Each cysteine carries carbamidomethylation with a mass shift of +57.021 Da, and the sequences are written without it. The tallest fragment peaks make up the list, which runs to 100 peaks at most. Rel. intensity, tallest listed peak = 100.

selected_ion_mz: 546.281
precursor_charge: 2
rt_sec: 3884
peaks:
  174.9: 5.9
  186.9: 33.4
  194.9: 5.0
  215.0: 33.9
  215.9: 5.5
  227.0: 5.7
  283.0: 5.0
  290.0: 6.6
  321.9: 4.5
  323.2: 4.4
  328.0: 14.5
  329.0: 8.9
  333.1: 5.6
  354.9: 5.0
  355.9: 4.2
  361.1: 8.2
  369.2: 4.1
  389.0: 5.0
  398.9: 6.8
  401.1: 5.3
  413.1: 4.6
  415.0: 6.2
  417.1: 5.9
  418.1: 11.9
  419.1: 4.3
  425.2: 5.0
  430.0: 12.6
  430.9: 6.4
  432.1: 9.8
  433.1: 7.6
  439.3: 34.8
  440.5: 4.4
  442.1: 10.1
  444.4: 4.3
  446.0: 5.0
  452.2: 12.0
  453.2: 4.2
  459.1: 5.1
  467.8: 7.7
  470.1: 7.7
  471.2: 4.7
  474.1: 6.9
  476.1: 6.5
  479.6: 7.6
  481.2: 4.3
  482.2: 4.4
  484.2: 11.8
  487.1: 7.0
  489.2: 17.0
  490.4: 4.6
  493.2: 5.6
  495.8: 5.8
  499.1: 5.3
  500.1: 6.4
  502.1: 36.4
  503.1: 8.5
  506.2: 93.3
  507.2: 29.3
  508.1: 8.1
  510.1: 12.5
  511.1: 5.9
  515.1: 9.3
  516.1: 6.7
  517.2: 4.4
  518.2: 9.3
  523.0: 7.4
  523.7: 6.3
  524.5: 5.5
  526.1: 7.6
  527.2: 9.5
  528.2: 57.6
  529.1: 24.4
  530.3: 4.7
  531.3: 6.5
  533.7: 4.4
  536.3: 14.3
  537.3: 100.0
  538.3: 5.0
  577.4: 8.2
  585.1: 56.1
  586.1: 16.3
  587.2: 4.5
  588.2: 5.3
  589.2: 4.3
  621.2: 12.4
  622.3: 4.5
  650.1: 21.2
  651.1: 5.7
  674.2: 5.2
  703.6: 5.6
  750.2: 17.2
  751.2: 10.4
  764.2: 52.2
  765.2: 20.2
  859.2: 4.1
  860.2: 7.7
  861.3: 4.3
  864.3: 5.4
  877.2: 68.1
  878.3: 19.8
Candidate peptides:
- TLLNTMQDR: 0.99
PTMs: none | Calculated mass: 1090.5441 Da | Explained intensity: 37% | Backbone bonds with an ion: 6 of 8 | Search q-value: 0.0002 | Taxon: Escherichia coli | Observed mass: 1090.547 Da | Order not shown by the fragments: T1-L2, T5-M6
Peak identities: {"174.9": "y1", "290.0": "y2", "418.1": "y3", "650.1": "y5", "764.2": "y6", "877.2": "y7", "439.3": "y7(2+)", "215.0": "b2", "328.0": "b3", "442.1": "b4", "674.2": "b6", "860.2": "y7-NH3", "425.2": "b4-NH3", "186.9": "a2", "515.1": "a5", "537.3": "precursor-H2O(2+)", "419.1": "y3 13C", "651.1": "y5 13C", "765.2": "y6 13C", "861.3": "y7-NH3 13C", "878.3": "y7 13C"}

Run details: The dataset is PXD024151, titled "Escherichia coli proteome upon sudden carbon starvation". organism=Escherichia coli. Sample details: material: cells. Digestion: trypsin. For these measurements the instrument was LTQ Orbitrap Elite and fragmentation was done by CID. MS2 resolution: low (0.5 m/z tolerance).